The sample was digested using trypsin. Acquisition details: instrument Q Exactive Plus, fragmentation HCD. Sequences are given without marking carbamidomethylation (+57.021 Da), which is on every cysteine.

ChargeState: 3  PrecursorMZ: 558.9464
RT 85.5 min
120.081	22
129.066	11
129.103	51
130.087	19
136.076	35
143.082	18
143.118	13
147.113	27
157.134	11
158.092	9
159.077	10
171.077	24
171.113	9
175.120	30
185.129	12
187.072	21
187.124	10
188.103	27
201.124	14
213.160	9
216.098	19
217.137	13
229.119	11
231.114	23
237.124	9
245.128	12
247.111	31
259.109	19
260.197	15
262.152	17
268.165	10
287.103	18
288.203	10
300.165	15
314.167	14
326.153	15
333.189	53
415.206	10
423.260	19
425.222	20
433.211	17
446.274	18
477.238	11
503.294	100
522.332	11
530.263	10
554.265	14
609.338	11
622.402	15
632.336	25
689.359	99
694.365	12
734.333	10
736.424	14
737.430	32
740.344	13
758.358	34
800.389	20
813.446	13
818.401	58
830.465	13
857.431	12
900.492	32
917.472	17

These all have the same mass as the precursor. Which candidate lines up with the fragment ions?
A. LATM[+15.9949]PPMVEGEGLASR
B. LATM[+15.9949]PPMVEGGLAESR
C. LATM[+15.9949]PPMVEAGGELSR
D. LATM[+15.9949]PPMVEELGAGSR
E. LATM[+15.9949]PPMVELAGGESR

Best fit: A

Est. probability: 0.99
Peak identities: y5+ = 503.29 | y7+ = 689.36 | y8+ = 818.40 | y3+ = 333.19 | b7+ = 758.36 | y1+ = 175.12 | y6+ = 632.34 | int EG = 187.07 | y8-H2O+ = 800.39 | int PPMV = 425.22 | y4+ = 446.27 | y9+ = 917.47 | b4+ = 433.21 | y2+ = 262.15 | int PPM = 326.15 | int VE-CO = 201.12 | int PPMVE = 554.27 | int GL-CO = 143.12 | b7-H2O+ = 740.34 | b2+ = 185.13 | y2-NH3+ = 245.13 | b8+ = 857.43 | b7-CH4SO+ = 694.37 | int VE = 229.12 | a2+ = 157.13 | b5+ = 530.26 | int AS = 159.08 | b3-H2O+ = 268.17 | b4-H2O+ = 415.21 | y1-NH3+ = 158.09 | int GL = 171.11